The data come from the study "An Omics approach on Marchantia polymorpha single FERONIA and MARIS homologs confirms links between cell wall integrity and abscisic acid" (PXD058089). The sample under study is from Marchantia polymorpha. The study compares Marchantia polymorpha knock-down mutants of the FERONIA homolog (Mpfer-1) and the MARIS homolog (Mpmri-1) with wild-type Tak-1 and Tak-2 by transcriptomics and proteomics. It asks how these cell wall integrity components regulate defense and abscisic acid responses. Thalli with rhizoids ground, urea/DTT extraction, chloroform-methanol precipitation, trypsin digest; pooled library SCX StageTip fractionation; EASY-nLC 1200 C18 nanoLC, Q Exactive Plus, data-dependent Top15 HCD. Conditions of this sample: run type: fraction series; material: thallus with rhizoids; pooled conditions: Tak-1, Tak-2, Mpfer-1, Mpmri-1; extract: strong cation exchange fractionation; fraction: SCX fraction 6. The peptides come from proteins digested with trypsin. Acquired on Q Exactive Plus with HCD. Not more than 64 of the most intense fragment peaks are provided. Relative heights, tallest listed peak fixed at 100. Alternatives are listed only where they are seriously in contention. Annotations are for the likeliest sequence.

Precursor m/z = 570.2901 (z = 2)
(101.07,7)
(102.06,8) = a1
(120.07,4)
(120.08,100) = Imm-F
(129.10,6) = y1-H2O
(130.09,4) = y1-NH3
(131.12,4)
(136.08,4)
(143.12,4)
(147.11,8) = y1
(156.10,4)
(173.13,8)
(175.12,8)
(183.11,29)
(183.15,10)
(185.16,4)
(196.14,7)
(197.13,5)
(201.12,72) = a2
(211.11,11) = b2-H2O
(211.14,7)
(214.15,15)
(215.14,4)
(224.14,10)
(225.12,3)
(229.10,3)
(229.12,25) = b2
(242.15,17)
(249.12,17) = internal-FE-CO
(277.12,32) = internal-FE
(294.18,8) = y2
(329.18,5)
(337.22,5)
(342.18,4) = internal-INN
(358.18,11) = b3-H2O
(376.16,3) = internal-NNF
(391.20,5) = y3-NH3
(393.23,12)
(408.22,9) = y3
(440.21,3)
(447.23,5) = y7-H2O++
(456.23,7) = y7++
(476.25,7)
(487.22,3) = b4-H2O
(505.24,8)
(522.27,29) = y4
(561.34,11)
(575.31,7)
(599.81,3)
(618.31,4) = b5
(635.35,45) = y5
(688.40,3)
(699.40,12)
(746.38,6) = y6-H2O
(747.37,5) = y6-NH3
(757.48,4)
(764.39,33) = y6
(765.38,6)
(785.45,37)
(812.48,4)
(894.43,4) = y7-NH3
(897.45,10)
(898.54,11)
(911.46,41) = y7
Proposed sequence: EVFEINNFK, probability 99%
Modified residues: none
Elemental formula: C53H78N12O16
Precursor mass error: -0.2 ppm
Backbone bonds with an ion: 7 of 8
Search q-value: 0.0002
Neutral mass: 1138.566 Da
Order not fixed by the main ion series: E1-V2